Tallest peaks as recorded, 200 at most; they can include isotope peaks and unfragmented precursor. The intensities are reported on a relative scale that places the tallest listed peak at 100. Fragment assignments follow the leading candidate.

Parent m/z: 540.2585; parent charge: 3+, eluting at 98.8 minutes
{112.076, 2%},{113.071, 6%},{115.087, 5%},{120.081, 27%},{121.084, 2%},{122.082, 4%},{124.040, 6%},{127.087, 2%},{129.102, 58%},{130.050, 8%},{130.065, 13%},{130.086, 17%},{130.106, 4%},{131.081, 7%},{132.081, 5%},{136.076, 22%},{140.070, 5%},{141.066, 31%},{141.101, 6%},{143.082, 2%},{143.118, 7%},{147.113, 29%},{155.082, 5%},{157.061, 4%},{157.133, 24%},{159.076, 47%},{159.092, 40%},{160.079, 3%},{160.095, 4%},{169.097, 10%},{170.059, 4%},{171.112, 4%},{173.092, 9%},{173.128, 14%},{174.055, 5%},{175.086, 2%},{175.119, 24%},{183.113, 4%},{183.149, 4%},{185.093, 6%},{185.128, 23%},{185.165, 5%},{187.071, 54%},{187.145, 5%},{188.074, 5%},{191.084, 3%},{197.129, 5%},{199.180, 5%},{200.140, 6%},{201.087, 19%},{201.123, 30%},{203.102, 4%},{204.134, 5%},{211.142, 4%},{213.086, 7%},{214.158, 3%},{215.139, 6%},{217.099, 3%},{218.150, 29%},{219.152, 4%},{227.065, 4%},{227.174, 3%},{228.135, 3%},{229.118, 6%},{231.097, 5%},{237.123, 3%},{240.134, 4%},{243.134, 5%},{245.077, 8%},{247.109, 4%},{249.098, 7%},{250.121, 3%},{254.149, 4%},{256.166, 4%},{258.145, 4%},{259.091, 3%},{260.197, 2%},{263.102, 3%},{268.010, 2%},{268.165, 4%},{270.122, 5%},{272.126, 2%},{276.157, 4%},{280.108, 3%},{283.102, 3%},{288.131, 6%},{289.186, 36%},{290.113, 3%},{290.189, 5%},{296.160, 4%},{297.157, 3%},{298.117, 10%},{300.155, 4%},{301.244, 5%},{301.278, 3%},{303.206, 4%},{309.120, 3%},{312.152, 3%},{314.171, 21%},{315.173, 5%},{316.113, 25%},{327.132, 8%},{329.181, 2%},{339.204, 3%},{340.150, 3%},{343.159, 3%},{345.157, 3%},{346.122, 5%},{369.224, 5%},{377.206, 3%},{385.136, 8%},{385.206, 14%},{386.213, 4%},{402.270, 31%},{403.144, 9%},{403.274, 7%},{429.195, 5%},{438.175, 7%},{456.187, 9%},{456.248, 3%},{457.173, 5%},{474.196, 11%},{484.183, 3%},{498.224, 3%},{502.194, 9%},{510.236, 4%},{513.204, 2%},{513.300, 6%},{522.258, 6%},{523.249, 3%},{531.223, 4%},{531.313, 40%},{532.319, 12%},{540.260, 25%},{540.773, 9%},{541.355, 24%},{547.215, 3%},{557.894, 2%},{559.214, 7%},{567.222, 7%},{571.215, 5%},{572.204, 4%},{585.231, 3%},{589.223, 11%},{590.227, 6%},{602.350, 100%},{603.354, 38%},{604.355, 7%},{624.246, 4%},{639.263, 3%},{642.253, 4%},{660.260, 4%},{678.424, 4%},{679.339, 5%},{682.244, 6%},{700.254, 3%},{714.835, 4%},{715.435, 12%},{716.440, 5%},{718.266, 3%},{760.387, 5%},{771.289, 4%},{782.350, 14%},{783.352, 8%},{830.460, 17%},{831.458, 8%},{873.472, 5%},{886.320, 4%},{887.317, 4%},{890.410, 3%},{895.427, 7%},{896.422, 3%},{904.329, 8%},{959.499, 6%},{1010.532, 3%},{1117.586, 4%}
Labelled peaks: 147.113 = y1 +K | 218.150 = y2 +A | 289.186 = y3 +A | 402.270 = y4 +I | 531.313 = y5 +E | 602.350 = y6 +A | 715.435 = y7 +I | 830.460 = y8 +D | 959.499 = y9 +E | 187.071 = b2 +GE | 316.113 = b3 +E | 502.194 = b4 +W | 559.214 = b5 +G | 660.260 = b6 +T | 904.329 = b8 +ED | 129.102 = y1-18 | 130.086 = y1-17 | 200.140 = y2-18 | 201.123 = y2-17 | 513.300 = y5-18 | 484.183 = b4-18 | 642.253 = b6-18 | 771.289 = b7-18 | 886.320 = b8-18 | 159.076 = a2 | 474.196 = a4 | 540.260 = prec^3 | 115.087 = AA-28 internal | 143.082 = AA internal | 157.133 = IA-28 internal | 173.092 = AE-28 internal | 185.128 = IA internal | 201.087 = AE internal | 203.102 = TE-28 internal | 213.086 = TE-18 internal | 215.139 = EI-28 internal | 227.065 = ED-18 internal | 229.118 = DI internal | 231.097 = TE internal | 243.134 = EI internal | 245.077 = ED internal | 256.166 = IAA internal | 259.091 = EE internal | 296.160 = IAE-18 internal | 300.155 = DIA internal | 314.171 = IAE internal | 345.157 = WGT internal | 346.122 = TED internal | 385.206 = AEIA internal | 403.144 = GTED internal | 429.195 = EDIA internal | 159.092 = imm W | 160.079 = a2 iso1 | 160.095 = imm W iso1 | 188.074 = b2 iso1 | 219.152 = y2 iso1 | 290.189 = y3 iso1 | 315.173 = IAE internal iso1 | 386.213 = AEIA internal iso1 | 403.274 = y4 iso1 | 532.319 = y5 iso1 | 603.354 = y6 iso1 | 604.355 = y6 iso2 | 716.440 = y7 iso1 | 831.458 = y8 iso1 | 887.317 = b8-18 iso1
Candidates:
- GEEWGTEDIAEIAAK (prob. 99%)
Modified residues: none; Calculated monoisotopic mass: 1617.7522 Da; Matched intensity: 61%; Bonds covered: 13 of 14; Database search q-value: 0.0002

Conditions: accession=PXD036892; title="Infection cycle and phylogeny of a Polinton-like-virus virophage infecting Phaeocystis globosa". Viral lysates: SDS lysis, SDS-PAGE and in-gel trypsin digestion, 60 min gradient. Cells: SDS lysis, bead beating and sonication, S-Trap in-solution trypsin digestion, 120 min gradient. Nano-LC-MS/MS on Q Exactive Plus or HF, positive mode, data-dependent HCD. Experimental condition: method: Q Exactive HF. Enzymatic digestion was performed using trypsin. Fragmentation technique: HCD.